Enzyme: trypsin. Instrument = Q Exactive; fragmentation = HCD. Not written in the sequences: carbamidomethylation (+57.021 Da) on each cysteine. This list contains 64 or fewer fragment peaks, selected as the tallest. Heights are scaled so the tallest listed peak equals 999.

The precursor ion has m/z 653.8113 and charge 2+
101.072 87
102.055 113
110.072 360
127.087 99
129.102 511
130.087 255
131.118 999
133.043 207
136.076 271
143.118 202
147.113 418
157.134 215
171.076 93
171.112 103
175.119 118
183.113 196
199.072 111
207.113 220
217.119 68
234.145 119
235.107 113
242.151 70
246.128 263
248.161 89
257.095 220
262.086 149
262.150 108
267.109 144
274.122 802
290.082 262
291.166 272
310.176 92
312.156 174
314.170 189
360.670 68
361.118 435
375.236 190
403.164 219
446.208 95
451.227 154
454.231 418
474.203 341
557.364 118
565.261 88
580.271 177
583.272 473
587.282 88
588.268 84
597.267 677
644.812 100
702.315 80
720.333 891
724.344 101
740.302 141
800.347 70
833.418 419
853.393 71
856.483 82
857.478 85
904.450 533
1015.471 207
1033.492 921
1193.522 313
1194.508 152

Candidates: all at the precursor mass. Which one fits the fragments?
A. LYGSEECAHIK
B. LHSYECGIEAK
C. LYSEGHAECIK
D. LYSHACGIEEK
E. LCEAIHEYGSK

Best fit: E
Matched ions (b and y): 3 for A, 3 for B, 3 for C, 3 for D and 18 for E.

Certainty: secure, 99%
Ions assigned:
  147.113 y1
  234.145 y2
  291.166 y3
  454.231 y4
  583.272 y5
  720.333 y6
  360.670 y6++
  833.418 y7
  904.450 y8
  1033.492 y9
  1193.522 y10
  597.267 y10++
  274.122 b2
  403.164 b3
  474.203 b4
  587.282 b5
  724.344 b6
  853.393 b7
  129.102 y1-H2O
  130.087 y1-NH3
  217.119 y2-NH3
  565.261 y5-H2O
  702.315 y6-H2O
  1015.471 y9-H2O
  588.268 y10-H2O++
  246.128 a2
  446.208 a4
  644.812 p-H2O++
  262.086 internal CE-CO
  267.109 internal HE
  290.082 internal CE
  314.170 internal EAI
  361.118 internal CEA
  451.227 internal EAIH
  102.055 immonium E
  110.072 immonium H
  133.043 immonium C(cam)
  136.076 immonium Y